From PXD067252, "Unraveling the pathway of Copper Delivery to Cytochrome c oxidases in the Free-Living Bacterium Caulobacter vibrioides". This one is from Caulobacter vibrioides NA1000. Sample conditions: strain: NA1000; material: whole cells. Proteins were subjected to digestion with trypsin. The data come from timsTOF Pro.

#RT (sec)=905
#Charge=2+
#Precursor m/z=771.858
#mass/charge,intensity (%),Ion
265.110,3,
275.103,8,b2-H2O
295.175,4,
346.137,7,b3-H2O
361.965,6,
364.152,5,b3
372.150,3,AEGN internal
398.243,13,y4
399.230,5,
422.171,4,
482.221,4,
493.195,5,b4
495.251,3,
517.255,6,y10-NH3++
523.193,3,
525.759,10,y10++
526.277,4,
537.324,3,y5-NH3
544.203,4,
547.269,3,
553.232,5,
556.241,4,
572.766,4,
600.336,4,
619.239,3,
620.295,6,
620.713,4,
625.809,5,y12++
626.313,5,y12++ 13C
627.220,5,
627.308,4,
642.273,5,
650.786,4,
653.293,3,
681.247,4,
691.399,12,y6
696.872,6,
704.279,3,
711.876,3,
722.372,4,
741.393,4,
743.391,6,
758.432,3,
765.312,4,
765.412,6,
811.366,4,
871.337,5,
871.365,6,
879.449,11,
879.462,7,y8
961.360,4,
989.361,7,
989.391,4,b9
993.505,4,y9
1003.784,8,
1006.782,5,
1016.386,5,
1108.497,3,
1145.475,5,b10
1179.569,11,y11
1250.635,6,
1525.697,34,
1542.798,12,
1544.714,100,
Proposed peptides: {"Q(+0.98)YAEGNMGHRPGPK": "98%"}
Monoisotopic mass: 1541.7045 Da | Backbone bonds with an ion: 8 of 13 | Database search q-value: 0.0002 | Protein match: Glutamine synthetase (glnA, A0A0H3C9D7) | Location: 165-178 | Species: Caulobacter vibrioides